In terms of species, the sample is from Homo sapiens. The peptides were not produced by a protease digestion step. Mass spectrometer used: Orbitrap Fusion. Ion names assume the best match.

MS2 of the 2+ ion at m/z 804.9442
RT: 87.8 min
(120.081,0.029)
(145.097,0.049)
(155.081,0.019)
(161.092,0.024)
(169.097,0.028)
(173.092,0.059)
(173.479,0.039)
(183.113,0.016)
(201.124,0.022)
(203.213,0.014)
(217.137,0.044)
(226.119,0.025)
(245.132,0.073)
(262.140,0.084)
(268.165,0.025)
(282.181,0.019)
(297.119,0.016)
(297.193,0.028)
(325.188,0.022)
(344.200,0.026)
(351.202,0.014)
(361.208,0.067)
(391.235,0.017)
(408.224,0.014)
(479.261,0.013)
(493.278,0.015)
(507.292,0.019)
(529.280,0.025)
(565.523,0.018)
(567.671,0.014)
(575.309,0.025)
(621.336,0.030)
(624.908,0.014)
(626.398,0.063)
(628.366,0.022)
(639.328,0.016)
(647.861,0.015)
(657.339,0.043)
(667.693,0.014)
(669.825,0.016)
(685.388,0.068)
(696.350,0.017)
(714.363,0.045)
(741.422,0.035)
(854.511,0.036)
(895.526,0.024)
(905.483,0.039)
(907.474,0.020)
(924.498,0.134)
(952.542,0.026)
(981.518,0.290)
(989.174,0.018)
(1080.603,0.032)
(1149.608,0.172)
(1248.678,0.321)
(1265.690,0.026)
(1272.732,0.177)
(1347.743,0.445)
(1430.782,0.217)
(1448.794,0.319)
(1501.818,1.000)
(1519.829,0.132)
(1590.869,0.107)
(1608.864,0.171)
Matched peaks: y2 = 161.09, y3 = 262.14, y4 = 361.21, y7 = 628.37, y8 = 685.39, y10 = 895.53, y11 = 952.54, y13 = 1080.60, y15 = 1265.69, b2 = 245.13, b3 = 344.20, b5 = 529.28, b7 = 657.34, b8 = 714.36, b10 = 924.50, b11 = 981.52, b13 = 1149.61, b14 = 1248.68, b15 = 1347.74, b16 = 1448.79, b17 = 1519.83, b7-H2O = 639.33, b8-H2O = 696.35, b10-NH3 = 907.47, b16-H2O = 1430.78, b17-H2O = 1501.82, a2 = 217.14, int(TA-CO) = 145.10, int(GP) = 155.08, int(PA) = 169.10, int(TA) = 173.09, int(VT-H2O) = 183.11, int(VT) = 201.12, int(AGP) = 226.12, int(GPL) = 268.17, int(GPLG) = 325.19
Top hit: MLVGQGAGPLGPAVVTAA (very strong)
Modified residues: none
Chemical formula: C71H121N19O21S
Mass error: +2.1 ppm
Intensity explained: 79%
Bond coverage: 12 of 17
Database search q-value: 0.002